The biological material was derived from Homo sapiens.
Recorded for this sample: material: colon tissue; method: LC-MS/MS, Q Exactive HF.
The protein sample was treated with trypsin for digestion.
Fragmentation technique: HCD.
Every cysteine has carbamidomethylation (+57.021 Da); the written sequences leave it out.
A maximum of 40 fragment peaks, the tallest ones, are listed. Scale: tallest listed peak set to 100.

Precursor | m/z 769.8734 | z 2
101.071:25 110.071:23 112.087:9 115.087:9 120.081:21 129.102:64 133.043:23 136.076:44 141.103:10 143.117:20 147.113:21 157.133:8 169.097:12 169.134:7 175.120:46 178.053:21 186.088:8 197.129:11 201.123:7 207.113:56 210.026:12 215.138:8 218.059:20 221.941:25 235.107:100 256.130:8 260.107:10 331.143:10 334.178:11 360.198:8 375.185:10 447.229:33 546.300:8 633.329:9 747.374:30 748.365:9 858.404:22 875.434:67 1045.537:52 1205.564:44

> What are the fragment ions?
101.071 imm Q; 112.087 imm R-17; 133.043 imm C(cam); 136.076 imm Y; 175.120 y1; 186.088 internal-AN; 207.113 a2; 218.059 internal-CG; 235.107 b2; 260.107 internal-VC; 331.143 internal-CGI; 334.178 b3; 360.198 y3; 447.229 y4; 546.300 y5; 633.329 y6; 747.374 y7; 858.404 y8-17; 875.434 y8; 1045.537 y10; 1205.564 y11

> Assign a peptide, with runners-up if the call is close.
{"AYVCGIQNSVSANR": "confident"}

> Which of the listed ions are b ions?
b2 and b3.

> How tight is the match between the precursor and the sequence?
The m/z calculates to 769.8726, so the error is +1.0 ppm.

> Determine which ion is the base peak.
The annotation at m/z 235.107 is b2, which stands for the first 2 residues (AY), charge 1+.

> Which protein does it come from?
Cell adhesion molecule CEACAM5 (CEACAM5, P06731), residues 568 to 581.